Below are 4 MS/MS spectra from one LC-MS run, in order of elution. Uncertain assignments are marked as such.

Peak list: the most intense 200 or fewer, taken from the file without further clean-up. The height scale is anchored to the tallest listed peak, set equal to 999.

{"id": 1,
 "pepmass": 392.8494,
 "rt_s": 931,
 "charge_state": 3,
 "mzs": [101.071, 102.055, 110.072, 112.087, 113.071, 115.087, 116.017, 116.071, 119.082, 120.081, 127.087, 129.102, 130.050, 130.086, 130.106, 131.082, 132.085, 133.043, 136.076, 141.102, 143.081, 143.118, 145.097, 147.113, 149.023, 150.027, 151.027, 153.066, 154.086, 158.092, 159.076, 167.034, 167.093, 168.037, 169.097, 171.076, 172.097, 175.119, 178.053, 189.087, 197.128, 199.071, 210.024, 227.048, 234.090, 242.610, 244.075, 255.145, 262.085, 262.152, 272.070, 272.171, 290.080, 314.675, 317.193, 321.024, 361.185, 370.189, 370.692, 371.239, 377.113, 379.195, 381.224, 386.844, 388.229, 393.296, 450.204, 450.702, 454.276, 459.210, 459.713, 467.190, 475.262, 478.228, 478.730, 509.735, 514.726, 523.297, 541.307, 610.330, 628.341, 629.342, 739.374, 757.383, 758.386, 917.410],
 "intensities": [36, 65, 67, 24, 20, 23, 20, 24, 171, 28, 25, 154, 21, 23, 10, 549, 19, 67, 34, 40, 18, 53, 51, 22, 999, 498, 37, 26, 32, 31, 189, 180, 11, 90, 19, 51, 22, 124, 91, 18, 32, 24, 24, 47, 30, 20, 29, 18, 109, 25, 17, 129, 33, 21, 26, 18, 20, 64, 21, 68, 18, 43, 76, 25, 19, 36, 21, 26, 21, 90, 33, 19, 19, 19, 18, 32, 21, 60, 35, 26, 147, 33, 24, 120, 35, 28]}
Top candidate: unidentified

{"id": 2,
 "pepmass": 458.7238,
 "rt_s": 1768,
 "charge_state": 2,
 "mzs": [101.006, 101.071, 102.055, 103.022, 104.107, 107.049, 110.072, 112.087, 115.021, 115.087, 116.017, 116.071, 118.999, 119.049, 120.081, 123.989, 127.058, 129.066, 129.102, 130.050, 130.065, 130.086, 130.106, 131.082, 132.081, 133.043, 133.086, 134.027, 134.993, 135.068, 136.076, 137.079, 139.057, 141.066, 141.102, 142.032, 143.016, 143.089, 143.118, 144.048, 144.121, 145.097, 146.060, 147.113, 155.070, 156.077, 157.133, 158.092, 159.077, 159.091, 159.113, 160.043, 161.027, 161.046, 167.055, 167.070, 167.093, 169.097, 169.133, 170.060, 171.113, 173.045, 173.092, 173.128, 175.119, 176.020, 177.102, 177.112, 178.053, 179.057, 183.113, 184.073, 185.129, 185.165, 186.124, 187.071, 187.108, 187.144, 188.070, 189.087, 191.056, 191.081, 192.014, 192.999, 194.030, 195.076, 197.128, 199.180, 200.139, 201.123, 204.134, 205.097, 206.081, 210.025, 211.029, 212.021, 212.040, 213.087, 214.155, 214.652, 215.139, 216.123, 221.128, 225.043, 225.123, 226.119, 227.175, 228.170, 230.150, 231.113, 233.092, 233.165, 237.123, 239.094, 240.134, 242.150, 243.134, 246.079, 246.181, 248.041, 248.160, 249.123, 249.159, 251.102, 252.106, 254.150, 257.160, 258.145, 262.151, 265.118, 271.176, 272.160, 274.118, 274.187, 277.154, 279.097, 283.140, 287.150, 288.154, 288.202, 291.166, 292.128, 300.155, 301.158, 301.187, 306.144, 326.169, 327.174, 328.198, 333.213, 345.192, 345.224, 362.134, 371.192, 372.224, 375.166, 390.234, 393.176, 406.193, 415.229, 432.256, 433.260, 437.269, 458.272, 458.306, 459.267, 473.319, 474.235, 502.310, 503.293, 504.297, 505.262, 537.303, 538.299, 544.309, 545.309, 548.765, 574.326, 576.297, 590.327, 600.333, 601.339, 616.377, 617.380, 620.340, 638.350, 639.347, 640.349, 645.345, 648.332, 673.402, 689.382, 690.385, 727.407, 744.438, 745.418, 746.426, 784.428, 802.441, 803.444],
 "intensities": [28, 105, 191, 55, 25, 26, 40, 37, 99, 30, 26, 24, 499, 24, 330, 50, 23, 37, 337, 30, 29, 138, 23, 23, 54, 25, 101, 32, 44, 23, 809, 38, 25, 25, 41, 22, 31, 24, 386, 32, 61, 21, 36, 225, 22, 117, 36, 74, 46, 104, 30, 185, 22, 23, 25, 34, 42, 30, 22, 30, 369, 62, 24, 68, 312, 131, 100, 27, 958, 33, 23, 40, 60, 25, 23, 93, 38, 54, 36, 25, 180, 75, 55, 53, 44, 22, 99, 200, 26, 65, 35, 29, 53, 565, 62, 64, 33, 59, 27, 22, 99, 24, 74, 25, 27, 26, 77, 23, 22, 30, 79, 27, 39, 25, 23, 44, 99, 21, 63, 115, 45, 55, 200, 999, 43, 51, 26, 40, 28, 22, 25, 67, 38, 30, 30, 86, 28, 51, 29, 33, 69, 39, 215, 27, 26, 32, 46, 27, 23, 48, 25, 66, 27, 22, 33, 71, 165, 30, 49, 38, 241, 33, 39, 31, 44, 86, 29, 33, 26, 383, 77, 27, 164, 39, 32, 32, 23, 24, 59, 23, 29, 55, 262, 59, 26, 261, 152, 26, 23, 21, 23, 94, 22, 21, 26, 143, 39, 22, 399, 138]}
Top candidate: DYTFGSVK, probability 0.90
Backbone bonds with an ion: 6 of 7
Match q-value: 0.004
Protein: Uncharacterized protein (BOX15_Mlig009193g1, A0A267G065)
Species: Macrostomum lignano
Fragment matches: y1+ +K 147.11, y2+ +V 246.18, y3+ +S 333.21, y4+ +G 390.23, y5+ +F 537.30, y6+ +T 638.35, b2+ +DY 279.10, y1-H2O+ 129.10, y1-NH3+ 130.09, y2-H2O+ 228.17, y4-H2O+ 372.22, y4-NH3++ 187.11, y6-H2O+ 620.34, b3-H2O+ 362.13, a2+ 251.10, int(FGS-H2O) 274.12, int(FGS) 292.13, int(TFG) 306.14, int(TFGS) 393.18, imm F 120.08, imm Y 136.08, imm Y 13C 137.08, a2+ 13C 252.11
Likely co-fragmented peptide: LGELASGLR (2+), giving b2+ 171.11, y1+ 175.12, y2+ 288.20, b3+ 300.16, y3+ 345.22, y4+ 432.26, y5+ 503.29, y6+ 616.38, y7+ 745.42, y8+ 802.44

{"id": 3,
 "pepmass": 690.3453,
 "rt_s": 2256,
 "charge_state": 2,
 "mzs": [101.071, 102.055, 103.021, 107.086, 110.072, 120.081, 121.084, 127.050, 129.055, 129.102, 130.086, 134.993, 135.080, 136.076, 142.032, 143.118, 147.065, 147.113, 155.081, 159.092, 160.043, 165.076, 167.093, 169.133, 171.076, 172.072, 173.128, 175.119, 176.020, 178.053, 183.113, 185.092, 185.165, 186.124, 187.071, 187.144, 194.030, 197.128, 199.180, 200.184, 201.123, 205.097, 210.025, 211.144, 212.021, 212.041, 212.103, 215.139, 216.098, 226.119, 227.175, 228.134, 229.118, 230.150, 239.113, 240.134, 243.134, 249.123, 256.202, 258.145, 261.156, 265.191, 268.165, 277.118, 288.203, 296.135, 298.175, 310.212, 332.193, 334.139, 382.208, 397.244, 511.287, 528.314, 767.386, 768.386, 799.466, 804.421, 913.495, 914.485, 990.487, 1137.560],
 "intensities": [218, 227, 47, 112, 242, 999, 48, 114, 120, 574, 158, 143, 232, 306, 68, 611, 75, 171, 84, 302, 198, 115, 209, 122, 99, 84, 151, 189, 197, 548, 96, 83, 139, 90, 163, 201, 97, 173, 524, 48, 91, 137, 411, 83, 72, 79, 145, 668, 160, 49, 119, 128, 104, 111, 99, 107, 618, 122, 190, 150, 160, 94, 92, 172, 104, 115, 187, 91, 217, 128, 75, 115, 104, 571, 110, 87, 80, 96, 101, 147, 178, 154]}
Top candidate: IEFGEFEPVANK, probability 0.95
Backbone bonds with an ion: 7 of 11
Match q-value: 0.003
Fragment matches: y1+ +K 147.11, y2+ +N 261.16, y3+ +A 332.19, y5+ +PV 528.31, y7+ +FE 804.42, y9+ +GE 990.49, y10+ +F 1137.56, b2+ +IE 243.13, y1-H2O+ 129.10, y1-NH3+ 130.09, y5-NH3+ 511.29, a2+ 215.14, int(PVA) 268.17, int(EFG) 334.14, int(PVAN) 382.21, imm E 102.06, imm F 120.08, imm F 13C 121.08

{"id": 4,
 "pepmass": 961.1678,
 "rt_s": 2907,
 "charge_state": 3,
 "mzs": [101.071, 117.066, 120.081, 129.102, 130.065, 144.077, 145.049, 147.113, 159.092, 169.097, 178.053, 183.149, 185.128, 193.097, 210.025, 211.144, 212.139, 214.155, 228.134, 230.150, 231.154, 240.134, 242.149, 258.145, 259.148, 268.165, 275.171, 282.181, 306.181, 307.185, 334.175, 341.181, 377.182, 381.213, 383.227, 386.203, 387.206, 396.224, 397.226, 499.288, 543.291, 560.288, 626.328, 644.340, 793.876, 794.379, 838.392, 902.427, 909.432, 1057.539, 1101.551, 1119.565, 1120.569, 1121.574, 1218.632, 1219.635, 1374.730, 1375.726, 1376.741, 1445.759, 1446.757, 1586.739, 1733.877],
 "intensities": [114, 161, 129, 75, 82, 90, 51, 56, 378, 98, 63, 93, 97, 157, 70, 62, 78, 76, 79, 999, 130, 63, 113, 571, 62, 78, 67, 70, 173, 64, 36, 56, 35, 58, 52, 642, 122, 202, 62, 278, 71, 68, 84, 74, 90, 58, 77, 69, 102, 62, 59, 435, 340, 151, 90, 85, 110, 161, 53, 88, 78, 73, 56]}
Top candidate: no peptide assigned

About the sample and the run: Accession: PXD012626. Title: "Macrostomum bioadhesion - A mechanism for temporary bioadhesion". The sample is from Macrostomum lignano. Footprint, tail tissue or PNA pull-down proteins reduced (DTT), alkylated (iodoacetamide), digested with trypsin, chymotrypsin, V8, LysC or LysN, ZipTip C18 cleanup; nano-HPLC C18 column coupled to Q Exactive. Recorded for this sample: strain: DV1; material: adhesive footprints. The proteins underwent trypsin digestion. MS2 spectra: HCD, acquired on Q Exactive.